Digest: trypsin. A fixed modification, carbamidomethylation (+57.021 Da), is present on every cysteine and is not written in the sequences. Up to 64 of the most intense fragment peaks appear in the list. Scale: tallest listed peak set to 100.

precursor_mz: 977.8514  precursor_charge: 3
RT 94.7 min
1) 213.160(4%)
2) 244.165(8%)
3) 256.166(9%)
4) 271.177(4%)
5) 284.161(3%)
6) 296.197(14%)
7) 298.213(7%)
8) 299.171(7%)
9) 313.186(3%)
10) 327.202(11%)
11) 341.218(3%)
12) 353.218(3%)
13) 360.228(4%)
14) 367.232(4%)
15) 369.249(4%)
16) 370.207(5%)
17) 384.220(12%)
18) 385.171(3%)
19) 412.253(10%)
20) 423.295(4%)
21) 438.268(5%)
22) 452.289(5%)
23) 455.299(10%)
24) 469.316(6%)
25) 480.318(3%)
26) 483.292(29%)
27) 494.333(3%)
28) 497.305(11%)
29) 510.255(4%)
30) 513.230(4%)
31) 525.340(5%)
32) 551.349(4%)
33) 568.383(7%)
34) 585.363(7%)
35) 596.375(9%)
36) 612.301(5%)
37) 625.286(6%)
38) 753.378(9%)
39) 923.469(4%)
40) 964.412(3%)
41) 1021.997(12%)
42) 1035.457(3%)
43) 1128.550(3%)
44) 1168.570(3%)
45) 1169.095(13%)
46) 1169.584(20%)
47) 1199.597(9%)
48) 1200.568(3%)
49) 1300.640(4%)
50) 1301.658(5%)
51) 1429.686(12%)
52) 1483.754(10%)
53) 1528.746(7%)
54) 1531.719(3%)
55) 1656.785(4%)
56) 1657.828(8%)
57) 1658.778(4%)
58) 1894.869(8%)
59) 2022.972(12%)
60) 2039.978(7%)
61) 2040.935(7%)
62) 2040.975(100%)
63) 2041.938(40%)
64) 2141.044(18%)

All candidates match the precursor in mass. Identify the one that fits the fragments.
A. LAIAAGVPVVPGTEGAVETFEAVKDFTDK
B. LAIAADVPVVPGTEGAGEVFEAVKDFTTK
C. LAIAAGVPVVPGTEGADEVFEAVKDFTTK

LAIAAGVPVVPGTEGAVETFEAVKDFTDK (A). Ion types: b and y; matched: 15 for A, 3 for B and 9 for C.

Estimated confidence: 99%
Explained peaks: y19 2040.975 | internal VPV 296.197 | y12 1429.686 | y19-H2O 2022.972 | internal AIAA 327.202 | b6 497.305 | b7 596.375 | internal AIA 256.166 | y10 1199.597 | y6 753.378 | y13 1528.746 | internal AAGV 299.171 | b3 298.213 | a7 568.383 | a6 469.316 | y5 625.286 | y11 1300.640 | y4 510.255 | internal PGTEGA 513.230 | y8 923.469 | y15 1656.785 | b4 369.249 | internal PGTE 385.171 | internal IAAG 313.186 | internal GVPV 353.218 | y22²⁺ 1168.570